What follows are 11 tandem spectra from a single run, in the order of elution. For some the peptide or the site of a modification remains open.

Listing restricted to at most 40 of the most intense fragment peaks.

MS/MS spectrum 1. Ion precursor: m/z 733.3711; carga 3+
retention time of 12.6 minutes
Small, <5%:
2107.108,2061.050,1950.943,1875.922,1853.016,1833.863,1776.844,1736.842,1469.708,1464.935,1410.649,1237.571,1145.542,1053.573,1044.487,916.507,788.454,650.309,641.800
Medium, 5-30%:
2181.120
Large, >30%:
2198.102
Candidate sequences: {"(cam)-HKVYAC(cam)EVTHQGLSSPVTK": "very low, 20%", "H(cam)KVYAC(cam)EVTHQGLSSPVTK": "very low, 10%", "HK(cam)VYAC(cam)EVTHQGLSSPVTK": "very low, 10%"}
Same sequence; the site is what is uncertain.
What each peak is, taking the likeliest candidate: 641.800: b10^2 | 788.454: y8 | 916.507: y9 | 1044.487: b8 | 1053.573: y10 | 1145.542: b9 | 1410.649: b11 | 1736.842: b15-H2O | 1776.844: y16 | 1833.863: b16-H2O | 1875.922: y17 | 1950.943: b17 | 2198.102: parent

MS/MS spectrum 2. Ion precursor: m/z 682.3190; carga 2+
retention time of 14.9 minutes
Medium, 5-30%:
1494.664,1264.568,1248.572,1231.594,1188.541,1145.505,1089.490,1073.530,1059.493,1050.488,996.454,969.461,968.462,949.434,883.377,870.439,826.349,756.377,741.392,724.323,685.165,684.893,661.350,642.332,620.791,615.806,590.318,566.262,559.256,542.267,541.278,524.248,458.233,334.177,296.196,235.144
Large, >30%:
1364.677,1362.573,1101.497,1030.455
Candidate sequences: {"VYAC(cam)EVTHQGLS": "high, 99%"}
What each peak is: 235.144: a2 | 334.177: b3 | 524.248: y5-NH3 | 541.278: y5 | 620.791: b11-H2O^2 | 642.332: y6 | 741.392: y7 | 870.439: y8 | 1030.455: y9 | 1101.497: y10 | 1145.505: b10 | 1264.568: y11

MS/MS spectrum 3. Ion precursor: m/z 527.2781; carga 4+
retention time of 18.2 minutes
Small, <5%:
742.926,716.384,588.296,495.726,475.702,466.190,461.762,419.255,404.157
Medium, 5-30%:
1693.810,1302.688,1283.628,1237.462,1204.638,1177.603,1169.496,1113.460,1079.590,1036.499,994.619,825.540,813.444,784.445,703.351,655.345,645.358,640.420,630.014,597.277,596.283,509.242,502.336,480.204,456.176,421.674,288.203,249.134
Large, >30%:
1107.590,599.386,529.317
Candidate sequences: {"(cam)-YTC(cam)HVQHEGLPKPLTLR": "very low, 10%", "YTC(cam)HVQH(cam)EGLPKPLTLR": "very low, 10%", "YTC(cam)H(cam)VQHEGLPKPLTLR": "very low, 10%"}
Same sequence; the site is what is uncertain.
What each peak is, taking the likeliest candidate: 288.203: y2 | 502.336: y4 | 599.386: y5 | 1169.496: b9

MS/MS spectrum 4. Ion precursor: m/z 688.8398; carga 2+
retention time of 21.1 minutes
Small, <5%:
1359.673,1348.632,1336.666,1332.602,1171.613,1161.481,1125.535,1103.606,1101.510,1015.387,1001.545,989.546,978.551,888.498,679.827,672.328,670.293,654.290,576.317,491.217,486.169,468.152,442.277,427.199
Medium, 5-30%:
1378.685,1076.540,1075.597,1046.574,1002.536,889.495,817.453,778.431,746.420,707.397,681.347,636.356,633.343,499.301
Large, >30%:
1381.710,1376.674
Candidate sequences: {"C(pyrocam)ASPSLAAHGPLGR": "medium, 70%"}
What each peak is: 442.277: y4 | 468.152: b5-H2O | 486.169: b5 | 499.301: y5 | 636.356: y6 | 670.293: b7 | 679.827: parent-H2O^2 | 707.397: y7 | 778.431: y8 | 978.551: y10 | 1075.597: y11 | 1376.674: parent

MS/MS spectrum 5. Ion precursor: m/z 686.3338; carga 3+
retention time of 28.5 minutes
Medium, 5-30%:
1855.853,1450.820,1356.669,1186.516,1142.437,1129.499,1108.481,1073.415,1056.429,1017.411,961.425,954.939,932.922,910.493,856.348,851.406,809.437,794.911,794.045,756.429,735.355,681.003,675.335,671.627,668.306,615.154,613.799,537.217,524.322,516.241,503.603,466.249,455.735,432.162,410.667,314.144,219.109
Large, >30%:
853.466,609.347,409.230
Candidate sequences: {"(cam)-EPQDTYHYLPFSLPHR": "very low, 15%", "EPQDTYH(cam)YLPFSLPHR": "very low, 10%", "EPQD(cam)TYHYLPFSLPHR": "very low, 5%"}
Same sequence; the site is what is uncertain.
What each peak is, taking the likeliest candidate: 409.230: y3 | 537.217: b8-H2O^2 | 609.347: y5 | 756.429: y6 | 853.466: y7 | 932.922: b15-H2O^2 | 1073.415: b8-H2O | 1186.516: b9-H2O

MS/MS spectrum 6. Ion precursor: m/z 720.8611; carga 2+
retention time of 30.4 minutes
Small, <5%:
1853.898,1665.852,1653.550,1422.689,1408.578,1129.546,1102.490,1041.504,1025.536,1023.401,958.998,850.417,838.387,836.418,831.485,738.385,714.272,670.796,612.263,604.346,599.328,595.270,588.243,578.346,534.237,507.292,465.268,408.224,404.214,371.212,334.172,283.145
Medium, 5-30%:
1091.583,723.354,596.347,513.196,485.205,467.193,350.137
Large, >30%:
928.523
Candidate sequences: {"SDFYPGAVTVAWK": "medium, 80%"}
What each peak is: 350.137: b3 | 485.205: a4 | 513.196: b4 | 604.346: y5 | 831.485: y8 | 928.523: y9 | 1091.583: y10

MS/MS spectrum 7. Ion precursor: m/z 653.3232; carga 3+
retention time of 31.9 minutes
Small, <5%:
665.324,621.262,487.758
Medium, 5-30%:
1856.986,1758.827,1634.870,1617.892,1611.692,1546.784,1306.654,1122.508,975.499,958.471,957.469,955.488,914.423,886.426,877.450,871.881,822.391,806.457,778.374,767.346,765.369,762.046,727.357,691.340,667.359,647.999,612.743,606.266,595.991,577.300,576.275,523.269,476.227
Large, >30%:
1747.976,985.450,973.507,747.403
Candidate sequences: {"GYFVHYFAPEGLTTMPK": "fairly high, 90%"}
What each peak is: 577.300: y5 | 691.340: b12^2 | 747.403: y7 | 767.346: b6 | 886.426: a7 | 914.423: b7 | 955.488: y9-H2O | 973.507: y9 | 985.450: b8

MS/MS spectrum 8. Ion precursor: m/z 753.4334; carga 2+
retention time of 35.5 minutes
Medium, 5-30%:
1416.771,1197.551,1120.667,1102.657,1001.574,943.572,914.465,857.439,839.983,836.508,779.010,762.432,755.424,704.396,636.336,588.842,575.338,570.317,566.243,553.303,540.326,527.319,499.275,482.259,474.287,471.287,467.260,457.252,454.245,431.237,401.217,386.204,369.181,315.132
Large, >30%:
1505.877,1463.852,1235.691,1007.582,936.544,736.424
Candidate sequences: {"VK(carb)DLATVYVDVLK": "medium, 65%", "(carb)-VKDLATVYVDVLK": "very low, 25%"}
Same sequence; the site is what is uncertain.
What each peak is, taking the likeliest candidate: 369.181: b3-NH3 | 386.204: b3 | 467.260: b8^2 | 474.287: y4 | 482.259: b4-NH3 | 553.303: b5-NH3 | 570.317: b5 | 736.424: y6 | 936.544: y8 | 1007.582: y9 | 1102.657: y10-H2O | 1120.667: y10 | 1235.691: y11

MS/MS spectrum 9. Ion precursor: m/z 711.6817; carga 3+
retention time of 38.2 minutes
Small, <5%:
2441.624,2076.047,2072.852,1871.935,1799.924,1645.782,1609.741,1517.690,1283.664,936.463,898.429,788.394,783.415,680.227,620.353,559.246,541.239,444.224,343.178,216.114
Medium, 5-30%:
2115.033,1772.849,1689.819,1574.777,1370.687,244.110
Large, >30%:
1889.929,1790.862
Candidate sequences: {"GWVTDGFSSLK(cam)DYWSTVK": "medium, 70%"}
What each peak is: 216.114: a2 | 244.110: b2 | 343.178: b3 | 444.224: b4 | 541.239: b5-H2O | 559.246: b5 | 783.415: y6 | 898.429: y7 | 936.463: y16-H2O^2 | 1283.664: y10 | 1370.687: y11 | 1574.777: y13 | 1689.819: y14 | 1772.849: y15-H2O | 1790.862: y15 | 1871.935: y16-H2O | 1889.929: y16 | 2076.047: y17

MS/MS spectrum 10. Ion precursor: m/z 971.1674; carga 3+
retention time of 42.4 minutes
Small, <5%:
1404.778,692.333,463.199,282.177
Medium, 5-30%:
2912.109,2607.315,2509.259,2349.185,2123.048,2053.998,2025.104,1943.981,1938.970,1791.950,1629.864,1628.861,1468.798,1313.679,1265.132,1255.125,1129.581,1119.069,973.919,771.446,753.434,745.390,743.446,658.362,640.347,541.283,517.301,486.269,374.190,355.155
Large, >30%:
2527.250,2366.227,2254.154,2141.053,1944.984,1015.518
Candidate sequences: {"ATLVC(cam)LISDFYP(ox)GAVTVAWKADSSPVK": "very low, 30%", "ATLVC(cam)LISDFYPGAVTVAW(ox)KADSSPVK": "very low, 10%"}
Same sequence; the site is what is uncertain.
What each peak is, taking the likeliest candidate: 517.301: y5 | 640.347: b6-H2O | 658.362: b6 | 743.446: a7 | 753.434: b7-H2O | 771.446: b7 | 1119.069: y21-NH3^2 | 1255.125: y23-H2O^2 | 1313.679: y24^2 | 1628.861: y16 | 1629.864: y16 13C | 1791.950: y17 | 1938.970: y18 | 2053.998: y19 | 2123.048: y20-H2O | 2141.053: y20 | 2254.154: y21 | 2349.185: y22-H2O | 2509.259: y23-H2O | 2527.250: y23

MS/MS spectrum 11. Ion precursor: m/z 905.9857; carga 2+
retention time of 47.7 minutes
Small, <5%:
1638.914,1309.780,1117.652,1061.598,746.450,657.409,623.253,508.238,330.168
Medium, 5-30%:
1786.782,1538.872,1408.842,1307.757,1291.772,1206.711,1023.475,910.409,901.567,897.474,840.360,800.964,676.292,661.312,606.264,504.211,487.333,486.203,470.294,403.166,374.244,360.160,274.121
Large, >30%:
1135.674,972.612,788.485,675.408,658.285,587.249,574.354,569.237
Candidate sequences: {"(carb)-MVETTAYALLTSLNLK": "fairly high, 90%"}
What each peak is: 274.121: b2 | 330.168: int VET | 374.244: y3 | 403.166: b3 | 470.294: y4-NH3 | 486.203: b4-H2O | 487.333: y4 | 504.211: b4 | 574.354: y5 | 587.249: b5-H2O | 658.285: b6-H2O | 675.408: y6 | 676.292: b6 | 788.485: y7 | 897.474: parent-NH3^2 | 901.567: y8 | 910.409: b8 | 972.612: y9 | 1023.475: b9 | 1117.652: y10-H2O | 1135.674: y10 | 1206.711: y11 | 1307.757: y12

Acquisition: Taxonomy: Homo sapiens. Digestion of the proteins employed trypsin. Spectrometer: maXis.